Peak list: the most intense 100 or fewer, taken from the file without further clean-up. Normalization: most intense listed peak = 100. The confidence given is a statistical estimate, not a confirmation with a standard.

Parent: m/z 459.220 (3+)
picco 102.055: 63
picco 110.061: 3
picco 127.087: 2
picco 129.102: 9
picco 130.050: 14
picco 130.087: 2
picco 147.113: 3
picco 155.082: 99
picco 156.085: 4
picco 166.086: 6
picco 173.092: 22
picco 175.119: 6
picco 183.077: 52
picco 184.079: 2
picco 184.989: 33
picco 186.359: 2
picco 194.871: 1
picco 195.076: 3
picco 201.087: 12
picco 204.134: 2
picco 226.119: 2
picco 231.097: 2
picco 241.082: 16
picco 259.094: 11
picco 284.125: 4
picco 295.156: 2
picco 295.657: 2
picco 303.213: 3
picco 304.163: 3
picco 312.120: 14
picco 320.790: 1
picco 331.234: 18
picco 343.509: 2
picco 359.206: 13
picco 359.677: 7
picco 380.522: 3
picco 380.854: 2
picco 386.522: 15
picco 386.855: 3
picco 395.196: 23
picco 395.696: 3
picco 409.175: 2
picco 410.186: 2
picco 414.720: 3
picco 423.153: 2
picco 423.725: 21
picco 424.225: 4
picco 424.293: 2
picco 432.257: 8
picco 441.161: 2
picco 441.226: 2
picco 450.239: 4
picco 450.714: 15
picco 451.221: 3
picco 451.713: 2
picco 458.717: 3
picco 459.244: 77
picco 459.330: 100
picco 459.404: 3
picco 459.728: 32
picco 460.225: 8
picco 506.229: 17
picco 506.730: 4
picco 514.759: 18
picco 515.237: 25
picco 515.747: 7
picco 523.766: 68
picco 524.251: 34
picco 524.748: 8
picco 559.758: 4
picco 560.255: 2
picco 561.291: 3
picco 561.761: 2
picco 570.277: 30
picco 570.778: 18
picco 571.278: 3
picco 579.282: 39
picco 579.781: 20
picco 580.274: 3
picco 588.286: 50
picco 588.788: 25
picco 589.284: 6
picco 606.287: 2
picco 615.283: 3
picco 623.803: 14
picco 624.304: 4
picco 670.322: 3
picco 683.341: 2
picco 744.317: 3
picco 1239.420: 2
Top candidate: EAEEAEREERK
Assignment confidence: confident
Calculated monoisotopic mass: 1374.6375 Da
Intensity explained: 42%
Cleavages seen: 8 of 10
Taxon: Homo sapiens
Precursor neutral mass: 1374.638 Da
Order not fixed by the main ion series: E4-A5, R7-E8
Fragment matches: 102.055 = a1, 129.102 = y1-18, 130.087 = y1-17, 147.113 = y1, 173.092 = a2, 183.077 = b2-18, 184.079 = b2-18+i, 201.087 = b2, 231.097 = int. EE-28, 241.082 = int. EE-18, 259.094 = int. EE, 303.213 = y2, 312.120 = b3-18, 359.206 = y5^2, 414.720 = y6-18^2, 423.725 = y6^2, 424.225 = y6^2+i, 432.257 = y3, 441.161 = b4-18, 450.239 = y7-18^2, 514.759 = y8-18^2, 523.766 = y8^2, 579.282 = y9-18^2, 579.781 = y9-18^2+i, 588.286 = y9^2, 588.788 = y9^2+i, 623.803 = y10^2, 624.304 = y10^2+i

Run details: The biological source of the sample is Homo sapiens. Sample conditions: material: high-grade serous ovarian tumour tissue; clinical group: high-grade serous ovarian cancer. Peptides were generated by digestion with trypsin. Fragmentation mode: HCD.